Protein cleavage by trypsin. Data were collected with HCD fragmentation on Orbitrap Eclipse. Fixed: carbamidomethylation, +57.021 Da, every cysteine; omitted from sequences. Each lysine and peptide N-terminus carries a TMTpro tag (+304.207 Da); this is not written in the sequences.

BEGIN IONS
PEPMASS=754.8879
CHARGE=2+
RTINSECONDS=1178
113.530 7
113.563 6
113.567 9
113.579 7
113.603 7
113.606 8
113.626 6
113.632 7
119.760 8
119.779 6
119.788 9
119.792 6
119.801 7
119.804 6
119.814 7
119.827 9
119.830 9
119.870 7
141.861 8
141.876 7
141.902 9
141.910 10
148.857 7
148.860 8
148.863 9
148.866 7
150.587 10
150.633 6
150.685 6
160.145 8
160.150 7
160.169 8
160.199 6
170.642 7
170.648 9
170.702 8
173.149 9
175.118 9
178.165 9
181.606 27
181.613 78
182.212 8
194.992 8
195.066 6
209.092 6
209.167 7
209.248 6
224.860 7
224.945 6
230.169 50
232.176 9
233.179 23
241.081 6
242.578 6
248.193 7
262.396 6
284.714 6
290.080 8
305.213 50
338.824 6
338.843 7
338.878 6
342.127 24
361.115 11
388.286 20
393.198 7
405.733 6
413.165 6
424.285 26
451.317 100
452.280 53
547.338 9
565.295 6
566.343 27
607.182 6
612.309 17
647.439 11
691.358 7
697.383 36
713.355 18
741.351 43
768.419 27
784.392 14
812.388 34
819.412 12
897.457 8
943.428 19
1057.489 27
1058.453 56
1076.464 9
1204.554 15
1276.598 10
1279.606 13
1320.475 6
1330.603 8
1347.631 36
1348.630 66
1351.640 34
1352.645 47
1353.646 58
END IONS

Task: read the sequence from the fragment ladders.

The uncharged mass of the precursor at m/z 754.8879 (2+) is 1507.761 Da.

y series read C-terminus first; origin at water plus a proton (19.018):
y1 451.317: +432.299 = K(+304.21)
y2 566.343: +115.026 = D
y3 697.383: +131.040 = M
y4 768.419: +71.036 = A
y5 897.457: +129.038 = E
y6 1057.489: +160.032 = C(+57.02)
Going from the last y ion to the whole peptide (MH+): 451.28 = F with the terminal +304.21

b series | from N-terminus | start H+ (1.007):
b1 452.280: +451.273 = F with the terminal +304.21
b2 612.309: +160.029 = C(+57.02)
b3 741.351: +129.042 = E
b4 812.388: +71.037 = A
b5 943.428: +131.040 = M
b6 1058.453: +115.025 = D
Taking water and the last b ion from MH+ leaves 432.30 = K(+304.21)

The matched peptide reads FCEAMDK and has a calculated mass of 1507.766 Da.

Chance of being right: 0.99
Assigned peaks:
* 451.317 = y1
* 1058.453 = b6
* 452.280 = b1
* 305.213 = tag ion
* 741.351 = b3
* 697.383 = y3
* 812.388 = b4
* 768.419 = y4
* 1057.489 = y6
* 566.343 = y2
* 424.285 = a1
* 943.428 = b5
* 713.355 = a3
* 612.309 = b2
* 784.392 = a4
* 361.115 = int. CEA
* 897.457 = y5